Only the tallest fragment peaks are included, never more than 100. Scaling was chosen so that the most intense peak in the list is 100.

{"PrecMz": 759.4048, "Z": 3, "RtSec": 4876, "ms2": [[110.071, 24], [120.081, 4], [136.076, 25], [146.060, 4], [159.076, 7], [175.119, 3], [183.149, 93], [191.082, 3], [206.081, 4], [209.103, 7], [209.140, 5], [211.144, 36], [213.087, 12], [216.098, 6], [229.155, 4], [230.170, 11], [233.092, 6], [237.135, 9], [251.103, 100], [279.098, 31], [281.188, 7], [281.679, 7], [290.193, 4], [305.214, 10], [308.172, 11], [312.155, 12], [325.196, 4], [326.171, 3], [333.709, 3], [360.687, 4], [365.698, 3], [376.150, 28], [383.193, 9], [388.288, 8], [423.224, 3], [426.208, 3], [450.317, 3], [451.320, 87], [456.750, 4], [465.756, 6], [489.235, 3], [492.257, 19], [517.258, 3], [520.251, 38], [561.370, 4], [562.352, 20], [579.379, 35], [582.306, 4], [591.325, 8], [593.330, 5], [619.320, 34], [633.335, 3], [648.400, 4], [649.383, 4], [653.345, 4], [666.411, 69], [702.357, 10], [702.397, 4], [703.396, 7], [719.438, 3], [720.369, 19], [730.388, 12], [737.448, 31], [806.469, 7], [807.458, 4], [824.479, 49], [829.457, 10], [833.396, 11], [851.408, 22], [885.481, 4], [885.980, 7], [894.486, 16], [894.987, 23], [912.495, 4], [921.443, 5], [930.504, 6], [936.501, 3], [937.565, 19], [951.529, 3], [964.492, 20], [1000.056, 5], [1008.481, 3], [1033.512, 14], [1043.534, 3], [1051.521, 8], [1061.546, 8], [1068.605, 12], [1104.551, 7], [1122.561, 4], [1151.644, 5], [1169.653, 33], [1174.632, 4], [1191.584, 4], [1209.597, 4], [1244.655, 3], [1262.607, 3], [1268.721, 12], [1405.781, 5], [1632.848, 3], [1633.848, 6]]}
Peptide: DYPLPDVAHVTMLSASQK(+304.21), 99%
Modifications: a TMTpro tag on K18; Molecular formula: C95[13C]7H163N23[15N]2O31S; Theoretical neutral mass: 2275.1843 Da; Error: +3.6 ppm; Explained intensity: 75%; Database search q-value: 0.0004; Organism: Mus musculus; Order taken from the database: D1-Y2, P5-A8
Fragment assignments: Imm-H at 110.071; Imm-Y at 136.076; SA internal at 159.076; PL-CO internal at 183.149; AH internal at 209.103; HV-CO internal at 209.140; PL internal at 211.144; PD internal at 213.087; SQ internal at 216.098; HV internal at 237.135; a_2 at 251.103; b_2 at 279.098; y_2-NH3++ at 281.679; y_2++ at 290.193; whole tag at 305.214; VAH internal at 308.172; PDV internal at 312.155; y_3-NH3++ at 325.196; LPD internal at 326.171; y_3++ at 333.709; b_3 at 376.150; PDVA internal at 383.193; PLPD internal at 423.224; y_1 at 451.320; b_4 at 489.235; PDVAH internal at 520.251; y_2-H2O at 561.370; y_2-NH3 at 562.352; y_2 at 579.379; PLPDVA internal at 593.330; PDVAHV internal at 619.320; y_3-H2O at 648.400; y_3-NH3 at 649.383; y_3 at 666.411; y_10++ at 703.396; y_4-H2O at 719.438; y_4 at 737.448; y_5-H2O at 806.469; y_5-NH3 at 807.458; y_5 at 824.479; y_14-H2O++ at 885.481; y_14-NH3++ at 885.980; y_14++ at 894.486; y_14++ iso1 at 894.987; y_6 at 937.565; b_9 at 1008.481; y_7 at 1068.605; y_8-H2O at 1151.644; y_8 at 1169.653; y_9 at 1268.721; y_10 at 1405.781

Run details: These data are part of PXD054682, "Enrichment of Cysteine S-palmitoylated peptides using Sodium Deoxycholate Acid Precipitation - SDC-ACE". Species in the dataset: Acyrthosiphon pisum and Mus musculus. Sample details: material: tissue membrane protein fraction (pooled TMT mix of six tissues); tmt channels: kidney, heart, brain, liver, brown adipose tissue, white adipose tissue (2 replicates each), tissue mixture; extract: SDC-ACE enriched de-palmitoylated peptides; method: TMTpro labelling, high pH RP fractionation, Orbitrap Exploris 480, HCD; fraction: high pH fraction 05. The protease used was trypsin. Fragmentation technique: HCD.